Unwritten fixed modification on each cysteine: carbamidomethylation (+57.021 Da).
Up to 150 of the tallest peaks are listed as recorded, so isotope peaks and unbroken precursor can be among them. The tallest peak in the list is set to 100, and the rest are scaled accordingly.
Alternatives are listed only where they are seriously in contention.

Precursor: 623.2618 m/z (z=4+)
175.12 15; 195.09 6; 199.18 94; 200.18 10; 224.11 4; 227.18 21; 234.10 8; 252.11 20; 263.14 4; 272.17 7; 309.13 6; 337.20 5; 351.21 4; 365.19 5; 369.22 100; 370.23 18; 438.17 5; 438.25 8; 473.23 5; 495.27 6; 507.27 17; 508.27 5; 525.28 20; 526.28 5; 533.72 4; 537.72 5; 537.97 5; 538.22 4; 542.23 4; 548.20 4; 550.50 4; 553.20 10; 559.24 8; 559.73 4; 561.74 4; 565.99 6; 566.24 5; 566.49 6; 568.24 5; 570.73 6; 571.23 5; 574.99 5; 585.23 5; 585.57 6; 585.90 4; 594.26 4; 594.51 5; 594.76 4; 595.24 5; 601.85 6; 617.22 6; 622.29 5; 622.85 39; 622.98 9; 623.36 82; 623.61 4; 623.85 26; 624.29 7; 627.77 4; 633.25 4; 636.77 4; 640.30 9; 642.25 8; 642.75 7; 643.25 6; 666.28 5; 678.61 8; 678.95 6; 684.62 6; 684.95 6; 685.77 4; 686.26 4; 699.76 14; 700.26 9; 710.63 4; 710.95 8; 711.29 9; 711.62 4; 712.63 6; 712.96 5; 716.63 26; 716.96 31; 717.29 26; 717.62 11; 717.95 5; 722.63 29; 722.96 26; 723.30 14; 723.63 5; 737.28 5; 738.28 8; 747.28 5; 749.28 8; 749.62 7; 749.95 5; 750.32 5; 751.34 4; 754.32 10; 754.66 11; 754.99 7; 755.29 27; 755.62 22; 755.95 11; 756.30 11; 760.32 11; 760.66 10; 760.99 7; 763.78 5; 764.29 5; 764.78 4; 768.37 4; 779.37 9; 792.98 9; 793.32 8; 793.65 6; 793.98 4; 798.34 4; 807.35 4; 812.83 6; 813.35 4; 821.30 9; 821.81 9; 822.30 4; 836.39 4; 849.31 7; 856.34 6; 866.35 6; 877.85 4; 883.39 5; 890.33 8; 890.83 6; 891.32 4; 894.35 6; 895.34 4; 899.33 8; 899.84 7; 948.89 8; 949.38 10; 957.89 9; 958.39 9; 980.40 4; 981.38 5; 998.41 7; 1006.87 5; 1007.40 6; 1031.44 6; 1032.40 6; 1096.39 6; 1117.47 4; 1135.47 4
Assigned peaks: [(175.12, "y1 +R"), (272.17, "y2 +P"), (369.22, "y3 +P"), (738.28, "y6 +DSS[+79.9663]"), (866.35, "y7 +Q"), (981.38, "y8 +D"), (1096.39, "y9 +D"), (617.22, "y10 2+ +H"), (685.77, "y11 2+ +H"), (856.34, "y14 2+ +GHF"), (1006.87, "y17 2+ +GED"), (755.29, "y20 3+ +GGH"), (792.98, "y21 3+ +L"), (227.18, "b2 +LL"), (779.37, "b8"), (836.39, "b9 +G"), (542.23, "b15 3+"), (351.21, "y3-H2O"), (438.25, "y4-H3PO4"), (525.28, "y5-H3PO4"), (263.14, "y5-H3PO4 2+"), (640.30, "y6-H3PO4"), (768.37, "y7-H3PO4"), (849.31, "y7-NH3"), (883.39, "y8-H3PO4"), (998.41, "y9-H3PO4"), (1135.47, "y10-H3PO4"), (568.24, "y10-H3PO4 2+"), (636.77, "y11-H3PO4 2+"), (807.35, "y14-H3PO4 2+"), (957.89, "y17-H3PO4 2+"), (199.18, "a2"), (195.09, "int(GH)"), (252.11, "int(GGH)"), (309.13, "int(GGHG)"), (365.19, "int(LGGH)"), (200.18, "a2 isotope"), (370.23, "y3 isotope"), (526.28, "y5-H3PO4 isotope"), (686.26, "y11 2+ isotope"), (755.62, "y20 3+ isotope"), (755.95, "y20 3+ 2nd isotope"), (756.30, "y20 3+ 3rd isotope"), (793.32, "y21 3+ isotope"), (793.65, "y21 3+ 2nd isotope"), (793.98, "y21 3+ 3rd isotope"), (958.39, "y17-H3PO4 2+ isotope")]
Best hit: LLGGHGEDGHFHHDDQDSS[+79.9663]PPR
Est. probability: 95%
Alternatives: none
Monoisotopic mass: 2489.0146 Da | Taxon: Mus musculus | Precursor neutral mass: 2489.018 Da | Stretches of unproven order: G3-H5, G6-D8, H10-F11, D17-S19

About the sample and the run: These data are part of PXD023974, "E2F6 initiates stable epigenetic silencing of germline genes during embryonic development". Species sampled: Mus musculus. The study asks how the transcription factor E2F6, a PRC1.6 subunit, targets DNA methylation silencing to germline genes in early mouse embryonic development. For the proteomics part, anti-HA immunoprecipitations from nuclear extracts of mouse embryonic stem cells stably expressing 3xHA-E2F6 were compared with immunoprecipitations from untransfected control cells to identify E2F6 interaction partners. Sample details: strain: E14TG2a embryonic stem cells; material: nuclear extract; genotype: control (no tagged E2F6); treatment: anti-HA immunoprecipitation. MS instrument: Q Exactive Plus.